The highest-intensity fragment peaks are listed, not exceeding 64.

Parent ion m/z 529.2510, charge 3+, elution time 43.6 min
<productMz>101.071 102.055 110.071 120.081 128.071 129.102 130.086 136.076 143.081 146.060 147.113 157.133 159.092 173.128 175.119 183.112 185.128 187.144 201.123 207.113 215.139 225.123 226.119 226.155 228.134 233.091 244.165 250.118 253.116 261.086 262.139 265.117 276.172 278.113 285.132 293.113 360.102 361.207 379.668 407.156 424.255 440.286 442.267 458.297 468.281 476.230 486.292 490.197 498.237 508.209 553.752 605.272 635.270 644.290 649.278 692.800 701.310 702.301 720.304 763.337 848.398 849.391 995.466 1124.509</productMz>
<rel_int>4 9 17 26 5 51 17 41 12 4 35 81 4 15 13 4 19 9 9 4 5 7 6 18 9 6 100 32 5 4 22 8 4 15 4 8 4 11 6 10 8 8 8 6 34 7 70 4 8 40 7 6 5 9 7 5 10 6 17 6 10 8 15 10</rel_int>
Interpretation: ALNYEFKDEDVDK
Probability correct: 99%
Other contenders: none close
Mods: none; Chemical formula: C70H104N16O26; Monoisotopic mass: 1584.7308 Da; Matched intensity: 44%; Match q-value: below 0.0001; Stretches of unproven order: A1-L2
Annotation: {"immonium E": 102.055, "immonium F": 120.081, "y1-H2O": 129.102, "y1-NH3": 130.086, "immonium Y": 136.076, "y1": 147.113, "a2": 157.133, "b2": 185.128, "y2": 262.139, "int. DED": 360.102, "y3": 361.207, "int. NYE": 407.156, "y4": 476.230, "y8(2+)": 498.237, "y9-H2O(2+)": 553.752, "y5": 605.272, "y10(2+)": 644.290, "y11-NH3(2+)": 692.800, "y11(2+)": 701.310, "y6": 720.304, "y7": 848.398, "y8": 995.466, "y9": 1124.509}

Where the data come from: The sample is from Drosophila melanogaster. Digestion was done with trypsin. The spectra come from Q Exactive, and fragmentation was by HCD.